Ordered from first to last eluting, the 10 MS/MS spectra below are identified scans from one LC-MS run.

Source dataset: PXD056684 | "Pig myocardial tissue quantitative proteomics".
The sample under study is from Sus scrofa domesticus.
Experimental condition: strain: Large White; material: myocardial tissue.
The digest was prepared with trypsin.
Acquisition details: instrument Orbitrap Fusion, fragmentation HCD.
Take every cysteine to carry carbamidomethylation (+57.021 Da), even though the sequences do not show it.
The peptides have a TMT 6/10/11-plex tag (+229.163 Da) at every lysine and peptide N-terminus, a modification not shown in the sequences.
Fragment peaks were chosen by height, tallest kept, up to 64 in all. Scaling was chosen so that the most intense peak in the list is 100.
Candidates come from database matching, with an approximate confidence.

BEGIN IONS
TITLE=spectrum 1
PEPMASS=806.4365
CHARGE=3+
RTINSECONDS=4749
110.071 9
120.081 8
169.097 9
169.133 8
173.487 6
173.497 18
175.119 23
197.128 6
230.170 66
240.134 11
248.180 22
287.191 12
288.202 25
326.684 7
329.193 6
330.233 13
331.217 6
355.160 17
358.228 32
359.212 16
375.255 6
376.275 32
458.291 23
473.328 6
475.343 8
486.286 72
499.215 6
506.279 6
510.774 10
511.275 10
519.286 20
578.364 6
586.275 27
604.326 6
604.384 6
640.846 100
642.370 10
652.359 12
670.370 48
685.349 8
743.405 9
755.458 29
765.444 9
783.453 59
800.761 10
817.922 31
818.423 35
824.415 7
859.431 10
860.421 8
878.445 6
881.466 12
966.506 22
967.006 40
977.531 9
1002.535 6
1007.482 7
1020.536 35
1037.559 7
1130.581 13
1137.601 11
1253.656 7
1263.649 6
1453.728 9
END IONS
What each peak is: 175.119 (y1 +R), 329.193 (y3 +PG), 586.275 (y5 +PC), 1037.559 (y9), 519.286 (y9^2+), 640.846 (y12^2+ +GSV), 817.922 (y16^2+), 966.506 (y19^2+ +PSI), 287.191 (b1 +G), 358.228 (b2 +A), 486.286 (b3 +Q), 670.370 (b5 +PS), 783.453 (b6 +I), 1137.601 (b10), 824.415 (y7-17), 1020.536 (y9-17), 510.774 (y9-17^2+), 652.359 (b5-18), 765.444 (b6-18), 1263.649 (b12-18), 330.233 (a2), 458.291 (a3), 755.458 (a6), 800.761 (precursor-17^3+), 169.097 (internal PA), 169.133 (internal VP-28), 197.128 (internal VP), 240.134 (internal PAA), 355.160 (internal PAAD), 499.215 (internal PAADGS), 230.170 (whole tag), 511.275 (y9-17^2+ iso1), 818.423 (y16^2+ iso1), 967.006 (y19^2+ iso1)
Candidates:
1) GAQPSIPAADGSVPVVRPCPGR - high, 90%
Mass error: +1.2 ppm; Measured neutral mass: 2416.288 Da

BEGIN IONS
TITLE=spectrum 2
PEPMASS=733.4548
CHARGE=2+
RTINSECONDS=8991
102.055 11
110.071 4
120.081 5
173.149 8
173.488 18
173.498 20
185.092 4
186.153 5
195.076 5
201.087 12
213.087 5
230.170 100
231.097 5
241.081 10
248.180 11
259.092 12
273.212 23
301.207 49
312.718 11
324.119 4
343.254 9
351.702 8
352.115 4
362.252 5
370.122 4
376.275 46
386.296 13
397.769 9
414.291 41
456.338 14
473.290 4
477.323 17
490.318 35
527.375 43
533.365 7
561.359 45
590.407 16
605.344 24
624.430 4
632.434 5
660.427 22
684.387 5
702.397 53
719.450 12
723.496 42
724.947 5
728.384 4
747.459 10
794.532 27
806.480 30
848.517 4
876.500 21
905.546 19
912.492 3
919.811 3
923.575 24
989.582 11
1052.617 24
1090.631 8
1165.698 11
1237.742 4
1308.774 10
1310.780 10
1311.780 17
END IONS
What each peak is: 376.275 (y1 +K), 477.323 (y2 +T), 590.407 (y3 +L), 719.450 (y4 +E), 806.480 (y5 +S), 905.546 (y6 +V), 1052.617 (y7 +F), 1165.698 (y8 +L), 301.207 (b1 +A), 414.291 (b2 +L), 561.359 (b3 +F), 660.427 (b4 +V), 747.459 (b5 +S), 876.500 (b6 +E), 989.582 (b7 +L), 1090.631 (b8 +T), 273.212 (a1), 386.296 (a2), 533.365 (a3), 632.434 (a4), 724.947 (precursor-17^2+), 102.055 (imm(E)), 120.081 (imm(F)), 230.170 (whole tag)
Candidates:
1) ALFVSELTK - very high, 99%
Mass error: -0.5 ppm; Measured neutral mass: 1464.895 Da

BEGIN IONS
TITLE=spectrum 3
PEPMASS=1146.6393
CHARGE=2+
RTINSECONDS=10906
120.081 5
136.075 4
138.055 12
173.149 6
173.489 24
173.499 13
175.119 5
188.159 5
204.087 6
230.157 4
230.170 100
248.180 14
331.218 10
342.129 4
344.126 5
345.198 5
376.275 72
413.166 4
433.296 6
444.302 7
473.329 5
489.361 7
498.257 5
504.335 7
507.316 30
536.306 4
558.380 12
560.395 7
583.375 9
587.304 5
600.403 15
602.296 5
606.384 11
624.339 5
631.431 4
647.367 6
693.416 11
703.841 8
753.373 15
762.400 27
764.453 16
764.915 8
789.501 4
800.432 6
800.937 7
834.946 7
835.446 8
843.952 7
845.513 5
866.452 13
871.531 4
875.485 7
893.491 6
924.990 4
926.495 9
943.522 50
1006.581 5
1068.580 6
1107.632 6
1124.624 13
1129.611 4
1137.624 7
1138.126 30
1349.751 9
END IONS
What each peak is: 376.275 (y1 +K), 507.316 (y2 +M), 606.384 (y3 +V), 693.416 (y4 +S), 764.453 (y5 +A), 893.491 (y6 +E), 1006.581 (y7 +I), 1107.632 (y8 +T), 1349.751 (y10 +IE), 924.990 (y14^2+), 331.218 (b1 +T), 444.302 (b2 +I), 600.403 (b3 +R), 943.522 (b6 +PMD), 764.915 (b11^2+), 800.432 (b12^2+ +A), 843.952 (b13^2+ +S), 875.485 (y6-18), 583.375 (b3-17), 926.495 (b6-17), 834.946 (b13-18^2+), 1137.624 (precursor-18^2+), 1138.126 (precursor-17^2+), 344.126 (internal PMD), 230.170 (whole tag), 800.937 (b12^2+ iso1), 835.446 (b13-18^2+ iso1)
Candidates:
1) TIRPMDIETIEASVMK - very high, 99%
Mass error: +0.3 ppm; Measured neutral mass: 2291.264 Da

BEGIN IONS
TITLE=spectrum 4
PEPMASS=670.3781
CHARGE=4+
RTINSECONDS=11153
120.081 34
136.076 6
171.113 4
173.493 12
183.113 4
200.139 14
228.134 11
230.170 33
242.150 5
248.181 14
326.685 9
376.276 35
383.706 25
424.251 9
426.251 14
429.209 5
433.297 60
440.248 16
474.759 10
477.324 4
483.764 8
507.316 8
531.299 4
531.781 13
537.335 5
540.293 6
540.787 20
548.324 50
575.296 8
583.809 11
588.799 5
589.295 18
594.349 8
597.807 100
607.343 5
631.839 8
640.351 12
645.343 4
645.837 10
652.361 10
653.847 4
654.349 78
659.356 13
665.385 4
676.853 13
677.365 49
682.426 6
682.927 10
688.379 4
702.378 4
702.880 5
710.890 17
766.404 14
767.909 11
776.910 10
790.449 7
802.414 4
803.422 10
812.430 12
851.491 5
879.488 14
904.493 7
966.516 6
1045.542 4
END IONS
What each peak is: 376.276 (y1 +K), 433.297 (y2 +G), 424.251 (b2 +GH), 537.335 (b3 +L), 652.361 (b4 +D), 326.685 (b4^2+), 766.404 (b5 +N), 383.706 (b5^2+), 879.488 (b6 +I), 440.248 (b6^2+), 966.516 (b7 +S), 483.764 (b7^2+), 540.787 (b8^2+ +N), 597.807 (b9^2+ +N), 654.349 (b10^2+ +L), 710.890 (b11^2+ +L), 659.356 (y4-17), 474.759 (b7-18^2+), 531.781 (b8-18^2+), 588.799 (b9-18^2+), 589.295 (b9-17^2+), 645.343 (b10-18^2+), 645.837 (b10-17^2+), 702.378 (b11-17^2+), 851.491 (a6), 171.113 (internal IG), 200.139 (internal NI-28), 228.134 (internal NI), 242.150 (internal IGA), 429.209 (internal NISN), 230.170 (whole tag), 702.880 (b11-17^2+ iso1)
Candidates:
1) GHLDNISNNLLIGAINIENGK with an M+1 precursor - high, 90%
Measured neutral mass: 2677.483 Da (M+1 peak)

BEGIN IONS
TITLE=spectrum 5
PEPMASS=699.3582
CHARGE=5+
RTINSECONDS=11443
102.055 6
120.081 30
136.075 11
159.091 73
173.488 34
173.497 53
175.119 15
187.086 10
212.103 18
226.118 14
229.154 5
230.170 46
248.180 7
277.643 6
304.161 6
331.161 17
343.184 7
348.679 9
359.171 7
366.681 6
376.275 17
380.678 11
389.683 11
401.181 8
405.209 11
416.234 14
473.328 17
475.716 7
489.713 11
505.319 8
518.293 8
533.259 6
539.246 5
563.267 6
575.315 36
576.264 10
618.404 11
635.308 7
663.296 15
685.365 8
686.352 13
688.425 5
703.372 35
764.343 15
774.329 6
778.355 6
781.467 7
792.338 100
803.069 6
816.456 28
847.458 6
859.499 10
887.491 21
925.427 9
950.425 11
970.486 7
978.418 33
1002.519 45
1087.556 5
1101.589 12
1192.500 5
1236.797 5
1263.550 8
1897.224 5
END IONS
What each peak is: 331.161 (y3 +PQS), 688.425 (y4 +K), 859.499 (y11^2+), 416.234 (b2 +AD), 563.267 (b3 +M(ox)), 778.355 (b5 +NT), 925.427 (b6 +F), 102.055 (imm(E)), 120.081 (imm(F)), 230.170 (whole tag)
Candidates:
1) ADM(ox)NTFPNFTFEDPKFEAVEKPQS - high, 90%
Mass error: +0.5 ppm; Measured neutral mass: 3491.755 Da

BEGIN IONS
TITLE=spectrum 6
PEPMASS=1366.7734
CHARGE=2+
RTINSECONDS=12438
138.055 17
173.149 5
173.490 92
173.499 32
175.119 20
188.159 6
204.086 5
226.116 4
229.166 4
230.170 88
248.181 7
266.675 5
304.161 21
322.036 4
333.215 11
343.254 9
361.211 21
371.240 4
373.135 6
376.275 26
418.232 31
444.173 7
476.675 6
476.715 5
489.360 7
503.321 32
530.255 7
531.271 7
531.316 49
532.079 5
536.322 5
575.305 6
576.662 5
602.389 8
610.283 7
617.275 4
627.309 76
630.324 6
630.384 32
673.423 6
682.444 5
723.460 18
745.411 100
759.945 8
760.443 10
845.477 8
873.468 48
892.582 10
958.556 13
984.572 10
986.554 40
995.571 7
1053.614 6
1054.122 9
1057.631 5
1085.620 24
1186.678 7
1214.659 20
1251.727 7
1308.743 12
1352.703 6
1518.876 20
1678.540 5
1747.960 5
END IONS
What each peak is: 175.119 (y1 +R), 304.161 (y2 +E), 530.255 (y4 +PE), 627.309 (y5 +P), 984.572 (y6 +K), 1251.727 (y9 +PGL), 1308.743 (y10 +G), 1518.876 (y12 +PL), 759.945 (y12^2+), 1186.678 (y20^2+), 361.211 (b1 +M), 418.232 (b2 +G), 531.316 (b3 +L), 630.384 (b4 +V), 745.411 (b5 +D), 873.468 (b6 +Q), 986.554 (b7 +L), 1085.620 (b8 +V), 1214.659 (b9 +E), 1053.614 (b16^2+), 610.283 (y5-17), 333.215 (a1), 503.321 (a3), 602.389 (a4), 845.477 (a6), 958.556 (a7), 1057.631 (a8), 230.170 (whole tag), 760.443 (y12^2+ iso1), 1054.122 (b16^2+ iso1)
Candidates:
1) MGLVDQLVEPLGPGLKPPEER - very high, 99%
Mass error: -0.9 ppm; Measured neutral mass: 2731.532 Da

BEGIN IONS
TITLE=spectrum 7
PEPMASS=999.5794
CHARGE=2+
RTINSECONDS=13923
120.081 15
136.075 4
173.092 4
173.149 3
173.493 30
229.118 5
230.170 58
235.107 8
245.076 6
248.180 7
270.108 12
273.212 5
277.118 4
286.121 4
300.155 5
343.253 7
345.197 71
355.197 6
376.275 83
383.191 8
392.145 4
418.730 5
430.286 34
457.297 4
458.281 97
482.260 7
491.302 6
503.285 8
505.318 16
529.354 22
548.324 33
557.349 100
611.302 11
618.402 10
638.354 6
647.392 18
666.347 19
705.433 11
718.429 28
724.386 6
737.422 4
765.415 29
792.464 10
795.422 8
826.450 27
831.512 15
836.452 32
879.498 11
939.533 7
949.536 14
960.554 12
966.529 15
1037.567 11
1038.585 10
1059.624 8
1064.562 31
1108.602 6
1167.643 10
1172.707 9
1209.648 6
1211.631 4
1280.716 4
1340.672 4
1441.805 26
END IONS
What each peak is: 376.275 (y1 +K), 491.302 (y2 +D), 548.324 (y3 +G), 647.392 (y4 +V), 718.429 (y5 +A), 831.512 (y6 +I), 960.554 (y7 +E), 1059.624 (y8 +V), 1172.707 (y9 +I), 1441.805 (y12 +PGD), 345.197 (b1 +D), 458.281 (b2 +I), 557.349 (b3 +V), 826.450 (b6 +PGD), 939.533 (b7 +I), 1167.643 (b9 +VE), 430.286 (a2), 529.354 (a3), 229.118 (internal DI), 270.108 (internal PGD), 383.191 (internal PGDI), 482.260 (internal PGDIV), 611.302 (internal PGDIVE), 230.170 (whole tag)
Candidates:
1) DIVPGDIVEIAVGDK - very high, 99%
Mass error: -0.4 ppm; Measured neutral mass: 1997.144 Da

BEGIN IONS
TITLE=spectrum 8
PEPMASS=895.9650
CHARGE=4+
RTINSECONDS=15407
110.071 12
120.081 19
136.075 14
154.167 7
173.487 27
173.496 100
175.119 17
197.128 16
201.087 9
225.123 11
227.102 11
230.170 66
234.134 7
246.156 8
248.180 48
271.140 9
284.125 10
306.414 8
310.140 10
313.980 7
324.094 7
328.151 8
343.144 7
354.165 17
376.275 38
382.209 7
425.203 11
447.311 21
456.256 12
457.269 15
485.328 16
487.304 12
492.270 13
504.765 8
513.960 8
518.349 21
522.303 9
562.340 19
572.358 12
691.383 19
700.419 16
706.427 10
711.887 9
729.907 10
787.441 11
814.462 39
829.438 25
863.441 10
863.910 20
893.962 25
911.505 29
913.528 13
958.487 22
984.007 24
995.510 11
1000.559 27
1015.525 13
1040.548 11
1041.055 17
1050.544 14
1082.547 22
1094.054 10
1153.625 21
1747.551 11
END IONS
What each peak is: 175.119 (y1 +R), 246.156 (y2 +A), 522.303 (y4 +YL), 706.427 (y6 +AI), 995.510 (y9 +SSD), 1082.547 (y10 +S), 485.328 (b3 +AAL), 572.358 (b4 +S), 700.419 (b6 +AG), 814.462 (b7 +N), 913.528 (b8 +V), 1000.559 (b9 +S), 271.140 (internal GNV), 310.140 (internal PET-18), 328.151 (internal PET), 136.075 (imm(Y)), 230.170 (whole tag)
Candidates:
1) AALSAGNVSPETIDSVIVGNVM(ox)QSSSDAIYLAR - high, 90%
Mass error: +0.4 ppm; Measured neutral mass: 3579.831 Da

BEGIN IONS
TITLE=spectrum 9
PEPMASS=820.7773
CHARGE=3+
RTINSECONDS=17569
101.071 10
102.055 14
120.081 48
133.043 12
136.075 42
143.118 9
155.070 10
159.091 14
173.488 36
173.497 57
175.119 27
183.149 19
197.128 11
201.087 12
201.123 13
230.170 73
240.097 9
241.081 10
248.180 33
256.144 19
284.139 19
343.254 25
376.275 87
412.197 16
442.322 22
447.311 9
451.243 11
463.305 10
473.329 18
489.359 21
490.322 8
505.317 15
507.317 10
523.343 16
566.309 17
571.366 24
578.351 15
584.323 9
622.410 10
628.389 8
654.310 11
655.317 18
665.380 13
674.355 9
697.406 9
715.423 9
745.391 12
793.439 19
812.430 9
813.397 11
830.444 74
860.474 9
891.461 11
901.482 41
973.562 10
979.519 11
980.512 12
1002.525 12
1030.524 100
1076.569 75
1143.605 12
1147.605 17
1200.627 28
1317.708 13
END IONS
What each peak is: 175.119 (y1 +R), 566.309 (y4 +MIF), 665.380 (y5 +V), 793.439 (y6 +Q), 979.519 (y7 +W), 1076.569 (y8 +P), 1147.605 (y9 +A), 1317.708 (y11 +GL), 343.254 (b1 +I), 442.322 (b2 +V), 571.366 (b3 +E), 628.389 (b4 +G), 715.423 (b5 +S), 830.444 (b6 +D), 901.482 (b7 +A), 1030.524 (b8 +E), 1143.605 (b9 +I), 1200.627 (b10 +G), 697.406 (b5-18), 812.430 (b6-18), 1002.525 (a8), 201.087 (internal AE), 256.144 (internal PW-28), 284.139 (internal PW), 412.197 (internal PWQ), 101.071 (imm(Q)), 102.055 (imm(E)), 120.081 (imm(F)), 159.091 (imm(W)), 230.170 (whole tag)
Candidates:
1) IVEGSDAEIGLAPWQVMIFR - very high, 99%
Mass error: +0.6 ppm; Measured neutral mass: 2459.310 Da

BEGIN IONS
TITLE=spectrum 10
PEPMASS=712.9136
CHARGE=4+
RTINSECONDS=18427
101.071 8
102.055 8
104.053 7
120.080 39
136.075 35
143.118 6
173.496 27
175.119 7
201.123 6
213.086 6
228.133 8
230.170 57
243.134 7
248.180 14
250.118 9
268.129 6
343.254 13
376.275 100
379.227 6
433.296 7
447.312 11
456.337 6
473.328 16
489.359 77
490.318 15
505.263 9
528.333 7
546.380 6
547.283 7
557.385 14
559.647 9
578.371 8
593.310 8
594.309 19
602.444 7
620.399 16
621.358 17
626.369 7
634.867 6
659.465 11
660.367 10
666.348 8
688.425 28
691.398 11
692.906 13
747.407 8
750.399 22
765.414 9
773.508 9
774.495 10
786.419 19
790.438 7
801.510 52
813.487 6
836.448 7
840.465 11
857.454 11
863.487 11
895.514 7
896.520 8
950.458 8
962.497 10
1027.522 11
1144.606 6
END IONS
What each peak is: 376.275 (y1 +K), 489.359 (y2 +L), 602.444 (y3 +I), 659.465 (y4 +G), 773.508 (y5 +N), 343.254 (b1 +I), 456.337 (b2 +I), 557.385 (b3 +T), 688.425 (b4 +M), 801.510 (b5 +L), 102.055 (imm(E)), 104.053 (imm(M)), 136.075 (imm(Y)), 230.170 (whole tag)
Candidates:
1) IITMLPTSINAIEAYSGANGILK - high, 90%
Mass error: +2.4 ppm; Measured neutral mass: 2847.625 Da